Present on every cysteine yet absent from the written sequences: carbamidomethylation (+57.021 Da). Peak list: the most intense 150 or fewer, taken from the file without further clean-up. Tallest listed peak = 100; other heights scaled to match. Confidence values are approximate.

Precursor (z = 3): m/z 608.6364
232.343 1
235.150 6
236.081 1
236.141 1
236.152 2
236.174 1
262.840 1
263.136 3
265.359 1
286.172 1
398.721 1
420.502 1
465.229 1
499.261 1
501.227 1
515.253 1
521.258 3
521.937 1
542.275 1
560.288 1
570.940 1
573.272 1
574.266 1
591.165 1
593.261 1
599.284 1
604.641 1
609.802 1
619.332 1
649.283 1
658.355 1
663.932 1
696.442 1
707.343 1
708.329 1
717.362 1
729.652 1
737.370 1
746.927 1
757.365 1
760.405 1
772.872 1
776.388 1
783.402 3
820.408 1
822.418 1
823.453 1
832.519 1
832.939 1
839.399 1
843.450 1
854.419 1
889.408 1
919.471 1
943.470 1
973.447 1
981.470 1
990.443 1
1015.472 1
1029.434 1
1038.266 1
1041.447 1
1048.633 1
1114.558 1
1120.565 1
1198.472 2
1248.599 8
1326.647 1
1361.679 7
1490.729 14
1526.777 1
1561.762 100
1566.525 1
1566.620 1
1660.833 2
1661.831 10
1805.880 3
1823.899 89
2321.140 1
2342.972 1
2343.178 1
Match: YVAEIEKEK[hydroxyisobutyryl]EENEK
Conf.: long shot
Other possibilities: YVAEIEK[hydroxyisobutyryl]EKEENEK, long shot
The doubt is over which residue is modified.
Observed mass: 1822.887 Da
Fragment assignments for the first candidate: b2 263.136, y4-H2O 501.227, y12³⁺ 521.258, y8²⁺ 560.288, y12-NH3²⁺ 772.872, b13²⁺ 839.399, y7-H2O 973.447, y9 1248.599, y10 1361.679, y11 1490.729, y12 1561.762, y13 1660.833, p 1823.899

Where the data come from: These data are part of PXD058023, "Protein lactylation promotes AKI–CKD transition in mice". The sample material stems from Mus musculus. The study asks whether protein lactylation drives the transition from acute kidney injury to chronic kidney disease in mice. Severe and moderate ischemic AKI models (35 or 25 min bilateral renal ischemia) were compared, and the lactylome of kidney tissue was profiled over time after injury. Sample conditions: material: kidney. Digestion enzyme: trypsin. Acquired on timsTOF Pro. Where isotope peaks gave a fragment's charge, it was converted to its singly charged m/z.